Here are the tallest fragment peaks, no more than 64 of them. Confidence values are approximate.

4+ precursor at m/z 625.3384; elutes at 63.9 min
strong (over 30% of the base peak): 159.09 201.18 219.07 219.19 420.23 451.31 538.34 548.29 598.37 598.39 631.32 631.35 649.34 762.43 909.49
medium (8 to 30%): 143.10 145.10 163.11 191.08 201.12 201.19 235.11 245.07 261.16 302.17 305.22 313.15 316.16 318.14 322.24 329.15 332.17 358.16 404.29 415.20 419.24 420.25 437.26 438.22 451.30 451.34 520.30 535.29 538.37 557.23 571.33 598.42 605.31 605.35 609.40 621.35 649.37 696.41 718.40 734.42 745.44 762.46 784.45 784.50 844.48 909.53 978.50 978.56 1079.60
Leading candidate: (itraq8)-DQTLFSTIEDFLWFK(itraq8) - fairly confident, 90%
Molecular formula: C105[13C]14H176N24[15N]2O32; Precursor error: -4.4 ppm; Matched intensity: 38%; Cleavages seen: 8 of 14; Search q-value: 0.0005; Order taken from the database: S6-L12
Fragment ions:
159.09: immonium W
302.17: internal STI
420.23: b1
451.31: y1
520.30: a2
548.29: b2
571.33: y6-H2O++
598.39: y2
621.35: a3
631.32: b3-H2O
649.34: b3
762.43: b4
784.45: y3
909.49: b5
978.50: b6-H2O

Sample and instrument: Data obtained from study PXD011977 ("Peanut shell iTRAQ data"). Species of origin: Arachis hypogaea. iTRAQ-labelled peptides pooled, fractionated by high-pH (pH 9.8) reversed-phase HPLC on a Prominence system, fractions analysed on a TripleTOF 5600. Sample details: run type: fraction series; material: shell; extract: high-pH reversed-phase peptide fraction; itraq channels: mixed treatment conditions. The digestion used trypsin. Recorded on TripleTOF 5600.